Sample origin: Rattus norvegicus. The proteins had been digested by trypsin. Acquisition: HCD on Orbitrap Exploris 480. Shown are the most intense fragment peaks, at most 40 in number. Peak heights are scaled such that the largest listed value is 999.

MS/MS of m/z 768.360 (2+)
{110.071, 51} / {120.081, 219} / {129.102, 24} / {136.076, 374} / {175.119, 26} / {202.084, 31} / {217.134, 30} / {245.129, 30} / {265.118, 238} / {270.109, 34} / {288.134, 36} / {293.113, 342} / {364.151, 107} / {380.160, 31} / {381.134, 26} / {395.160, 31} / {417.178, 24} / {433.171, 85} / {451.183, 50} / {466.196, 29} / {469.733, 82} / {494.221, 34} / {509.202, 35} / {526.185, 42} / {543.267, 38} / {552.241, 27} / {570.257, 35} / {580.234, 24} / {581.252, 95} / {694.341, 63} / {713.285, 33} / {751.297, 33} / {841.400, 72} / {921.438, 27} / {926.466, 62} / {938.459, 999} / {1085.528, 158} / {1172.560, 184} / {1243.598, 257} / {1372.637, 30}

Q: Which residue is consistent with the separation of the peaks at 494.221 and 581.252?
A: The gap amounts to 87.031; the matching residue is serine (S) at residue mass 87.032.

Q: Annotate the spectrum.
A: [(175.119, "y1"), (381.134, "y3"), (494.221, "y4"), (581.252, "y5"), (694.341, "y6"), (841.400, "y7"), (938.459, "y8"), (469.733, "y8++"), (1085.528, "y9"), (543.267, "y9++"), (1172.560, "y10"), (1243.598, "y11"), (1372.637, "y12"), (293.113, "b2"), (364.151, "b3"), (451.183, "b4"), (921.438, "y8-NH3"), (433.171, "b4-H2O"), (580.234, "b5-H2O"), (265.118, "a2"), (217.134, "internal-FP-CO"), (245.129, "internal-FP"), (120.081, "imm. F"), (136.076, "imm. Y")]

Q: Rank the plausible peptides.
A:
1. YEASFPFLSLC[Methylthio]GR, probability 0.99

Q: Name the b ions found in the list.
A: b2, b3 and b4.

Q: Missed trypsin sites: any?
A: No missed cleavages.

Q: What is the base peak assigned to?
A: m/z 938.459: y8, the last 8 residues (PFLSLCGR), charge 1+.